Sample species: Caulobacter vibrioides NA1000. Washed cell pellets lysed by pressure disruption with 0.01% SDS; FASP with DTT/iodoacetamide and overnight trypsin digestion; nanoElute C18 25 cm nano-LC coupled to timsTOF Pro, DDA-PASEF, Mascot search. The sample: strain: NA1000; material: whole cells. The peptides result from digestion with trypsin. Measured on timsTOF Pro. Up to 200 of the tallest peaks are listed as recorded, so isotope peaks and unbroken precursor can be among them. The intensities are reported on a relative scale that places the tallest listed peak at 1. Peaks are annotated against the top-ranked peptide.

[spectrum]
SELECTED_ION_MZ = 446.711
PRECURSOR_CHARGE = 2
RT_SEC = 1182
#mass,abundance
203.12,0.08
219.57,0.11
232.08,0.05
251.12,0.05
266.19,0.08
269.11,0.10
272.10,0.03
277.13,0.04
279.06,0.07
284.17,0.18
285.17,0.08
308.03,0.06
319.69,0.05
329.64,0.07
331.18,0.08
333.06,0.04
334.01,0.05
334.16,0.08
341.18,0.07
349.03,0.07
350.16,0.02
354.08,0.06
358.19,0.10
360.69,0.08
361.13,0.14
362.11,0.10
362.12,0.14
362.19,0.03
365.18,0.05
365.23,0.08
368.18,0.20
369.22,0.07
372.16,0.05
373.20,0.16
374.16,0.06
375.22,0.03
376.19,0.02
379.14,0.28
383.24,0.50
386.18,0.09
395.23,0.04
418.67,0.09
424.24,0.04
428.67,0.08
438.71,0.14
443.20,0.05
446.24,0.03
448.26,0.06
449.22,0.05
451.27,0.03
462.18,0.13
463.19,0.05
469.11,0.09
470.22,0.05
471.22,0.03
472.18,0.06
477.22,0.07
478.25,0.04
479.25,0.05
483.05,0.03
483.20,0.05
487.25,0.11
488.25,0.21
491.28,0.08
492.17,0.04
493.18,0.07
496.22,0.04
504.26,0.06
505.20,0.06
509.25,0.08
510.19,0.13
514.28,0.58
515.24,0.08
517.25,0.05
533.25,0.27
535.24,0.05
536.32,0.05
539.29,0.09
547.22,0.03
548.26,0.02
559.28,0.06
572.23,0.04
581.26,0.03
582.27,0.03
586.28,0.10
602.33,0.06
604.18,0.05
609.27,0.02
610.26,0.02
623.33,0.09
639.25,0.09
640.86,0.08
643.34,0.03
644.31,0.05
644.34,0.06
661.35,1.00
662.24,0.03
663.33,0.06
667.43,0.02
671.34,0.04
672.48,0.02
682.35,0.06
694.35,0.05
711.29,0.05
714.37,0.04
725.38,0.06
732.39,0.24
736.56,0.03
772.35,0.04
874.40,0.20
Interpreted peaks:
mz,ion
284.17,y2 +HK
383.24,y3 +V
514.28,y4 +M
661.35,y5 +F
331.18,y5(2+)
732.39,y6 +A
232.08,b2 +C[+57.0215]A
379.14,b3 +F
510.19,b4 +M
609.27,b5 +V
365.23,y3-H2O
358.19,y6-NH3(2+)
361.13,b3-H2O
492.17,b4-H2O
581.26,a5
368.18,int MVH
449.22,int AFMV
515.24,int FMVH
285.17,y2 M+1
Proposed peptide: C[+57.0215]AFMVHK [99%]
Explained intensity: 39%; Backbone bonds with an ion: 5 of 6; Species: Caulobacter vibrioides; Order not shown by the fragments: H6-K7